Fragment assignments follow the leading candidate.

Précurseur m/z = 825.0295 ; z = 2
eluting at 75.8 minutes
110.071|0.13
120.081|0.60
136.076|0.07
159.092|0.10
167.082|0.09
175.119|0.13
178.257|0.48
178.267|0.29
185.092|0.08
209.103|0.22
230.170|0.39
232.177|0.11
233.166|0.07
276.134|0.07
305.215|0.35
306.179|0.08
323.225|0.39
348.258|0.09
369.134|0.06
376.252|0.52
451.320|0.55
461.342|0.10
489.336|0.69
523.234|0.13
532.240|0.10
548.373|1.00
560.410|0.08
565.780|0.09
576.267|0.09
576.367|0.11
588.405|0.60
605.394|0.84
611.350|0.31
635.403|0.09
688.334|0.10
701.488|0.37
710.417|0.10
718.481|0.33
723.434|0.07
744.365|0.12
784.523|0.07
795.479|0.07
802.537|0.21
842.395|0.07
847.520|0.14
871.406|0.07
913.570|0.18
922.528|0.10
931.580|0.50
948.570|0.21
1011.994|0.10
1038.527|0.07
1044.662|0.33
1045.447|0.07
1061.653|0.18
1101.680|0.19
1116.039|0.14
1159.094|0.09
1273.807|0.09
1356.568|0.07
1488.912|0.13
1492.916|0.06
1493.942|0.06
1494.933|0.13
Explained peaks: y1 +K[+304.2071] (451.320) | y2 +P (548.373) | y3 +G (605.394) | y4 +I (718.481) | y5 +E (847.520) | y6 +T (948.570) | y7 +L (1061.653) | y9 +LV (1273.807) | b1 +[+304.2071]-A (376.252) | b2 +L (489.336) | b3 +V (588.405) | b4 +L (701.488) | b5 +T (802.537) | b6 +E (931.580) | b7 +I (1044.662) | b8 +G (1101.680) | b5-H2O (784.523) | b6-H2O (913.570) | a1 (348.258) | a2 (461.342) | a3 (560.410) | whole tag (305.215)
Likeliest peptide: [+304.2071]-ALVLTEIGPK[+304.2071] - high
Modified residues: a TMTpro tag on the N-terminus and a TMTpro tag on K10
Chemical formula: C64[13C]14H135N13[15N]4O20
Matched intensity: 56%
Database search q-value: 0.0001
Source protein: Inositol monophosphatase 2 (Impa2, Q91UZ5)
Position in protein: 170-179
Protein's organism: Mus musculus
Observed mass: 1648.044 Da

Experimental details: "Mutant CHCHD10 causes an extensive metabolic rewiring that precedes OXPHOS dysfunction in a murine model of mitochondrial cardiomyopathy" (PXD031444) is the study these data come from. This sample is of Mus musculus origin. Recorded for this sample: material: heart. Proteins were digested with trypsin. Fragment spectra were generated by HCD and measured on Orbitrap Fusion Lumos.